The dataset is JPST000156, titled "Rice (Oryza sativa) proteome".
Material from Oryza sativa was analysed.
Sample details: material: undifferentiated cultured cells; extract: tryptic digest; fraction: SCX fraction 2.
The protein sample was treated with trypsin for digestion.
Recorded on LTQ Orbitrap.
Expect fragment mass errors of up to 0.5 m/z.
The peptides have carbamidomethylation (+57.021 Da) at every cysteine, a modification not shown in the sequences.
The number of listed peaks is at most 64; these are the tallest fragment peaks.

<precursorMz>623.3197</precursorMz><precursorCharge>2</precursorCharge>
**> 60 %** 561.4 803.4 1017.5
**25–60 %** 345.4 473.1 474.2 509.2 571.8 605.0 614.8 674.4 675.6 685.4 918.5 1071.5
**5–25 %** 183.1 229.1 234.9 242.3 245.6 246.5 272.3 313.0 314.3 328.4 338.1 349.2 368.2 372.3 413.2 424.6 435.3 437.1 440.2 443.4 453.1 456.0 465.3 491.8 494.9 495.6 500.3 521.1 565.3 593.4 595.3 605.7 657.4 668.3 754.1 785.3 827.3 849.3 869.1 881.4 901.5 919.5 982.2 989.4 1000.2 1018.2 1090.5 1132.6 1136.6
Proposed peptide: IDVDELSEVAR (confidence 0.99)
PTMs: none; Formula: C52H88N14O21; Calculated monoisotopic mass: 1244.6248 Da; Mass error: +0.0 ppm; Explained intensity: 41%; Bond coverage: 9 of 10; Species: Oryza sativa
Explained peaks: 229.1 (b2) | 345.4 (y3) | 443.4 (b4) | 474.2 (y4) | 561.4 (y5) | 674.4 (y6) | 685.4 (b6) | 803.4 (y7) | 901.5 (b8) | 918.5 (y8) | 919.5 (y8 isotope) | 1017.5 (y9) | 1071.5 (b10) | 1132.6 (y10)